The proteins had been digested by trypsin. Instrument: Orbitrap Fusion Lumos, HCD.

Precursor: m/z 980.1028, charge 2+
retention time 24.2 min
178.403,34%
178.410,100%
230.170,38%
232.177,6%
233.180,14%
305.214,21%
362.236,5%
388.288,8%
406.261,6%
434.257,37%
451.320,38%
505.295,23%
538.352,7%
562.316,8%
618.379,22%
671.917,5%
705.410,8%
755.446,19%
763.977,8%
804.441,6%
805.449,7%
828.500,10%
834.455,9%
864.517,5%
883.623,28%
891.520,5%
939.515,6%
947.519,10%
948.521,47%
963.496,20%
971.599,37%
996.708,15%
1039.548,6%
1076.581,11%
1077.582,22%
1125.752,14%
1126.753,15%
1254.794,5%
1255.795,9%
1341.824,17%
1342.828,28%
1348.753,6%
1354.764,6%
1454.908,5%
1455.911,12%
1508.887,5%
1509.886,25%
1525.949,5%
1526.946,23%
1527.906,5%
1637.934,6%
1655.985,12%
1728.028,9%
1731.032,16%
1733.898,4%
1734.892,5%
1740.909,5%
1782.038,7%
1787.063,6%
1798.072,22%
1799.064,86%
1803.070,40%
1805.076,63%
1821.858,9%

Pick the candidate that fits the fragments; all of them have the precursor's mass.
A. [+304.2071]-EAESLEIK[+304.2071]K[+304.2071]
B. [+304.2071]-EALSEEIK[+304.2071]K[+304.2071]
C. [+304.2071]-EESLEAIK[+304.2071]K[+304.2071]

[+304.2071]-EALSEEIK[+304.2071]K[+304.2071], labeled B. Matched fragment ions of the b and y series: 12 for A, 16 for B and 8 for C.

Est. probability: 99%
Assignments: 305.214: tag ion, 406.261: a1, 434.257: b1, 451.320: y1, 505.295: b2, 618.379: b3, 705.410: b4, 834.455: b5, 883.623: y2, 963.496: b6, 996.708: y3, 1076.581: b7, 1125.752: y4, 1126.753: y4 isotope, 1254.794: y5, 1341.824: y6, 1342.828: y6 isotope, 1454.908: y7, 1508.887: b8, 1525.949: y8